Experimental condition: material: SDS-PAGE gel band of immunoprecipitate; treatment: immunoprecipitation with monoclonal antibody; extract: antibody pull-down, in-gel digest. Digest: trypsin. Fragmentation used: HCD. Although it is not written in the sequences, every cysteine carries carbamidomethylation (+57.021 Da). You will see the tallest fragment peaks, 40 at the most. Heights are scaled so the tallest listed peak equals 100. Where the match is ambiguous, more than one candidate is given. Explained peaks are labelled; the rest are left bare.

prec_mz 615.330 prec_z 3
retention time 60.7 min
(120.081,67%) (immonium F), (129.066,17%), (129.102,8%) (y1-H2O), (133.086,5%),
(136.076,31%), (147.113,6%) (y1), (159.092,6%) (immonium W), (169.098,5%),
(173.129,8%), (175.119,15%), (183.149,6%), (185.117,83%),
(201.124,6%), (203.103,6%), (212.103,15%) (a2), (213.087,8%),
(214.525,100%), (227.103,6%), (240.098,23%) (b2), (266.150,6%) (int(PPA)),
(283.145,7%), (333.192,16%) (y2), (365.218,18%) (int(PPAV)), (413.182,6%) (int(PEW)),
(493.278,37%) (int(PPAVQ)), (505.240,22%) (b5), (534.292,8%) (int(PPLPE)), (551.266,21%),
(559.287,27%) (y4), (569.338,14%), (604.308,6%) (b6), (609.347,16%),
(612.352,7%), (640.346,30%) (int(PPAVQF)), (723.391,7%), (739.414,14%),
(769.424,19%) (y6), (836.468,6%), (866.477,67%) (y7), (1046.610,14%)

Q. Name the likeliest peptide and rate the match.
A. (pyro)-QQPPAVQFVPPLPEWK, 99%

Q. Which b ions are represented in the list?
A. b2, b5 and b6.

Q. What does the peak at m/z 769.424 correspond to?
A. That's y6 at m/z 769.424, in other words the last 6 residues (PLPEWK), charge 1+.

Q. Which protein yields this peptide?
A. Lysine-specific histone demethylase 1A (KDM1A, O60341, Homo sapiens), residues 632 to 647; number of other genes with the same peptide: 1.

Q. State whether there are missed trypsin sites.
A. There are none.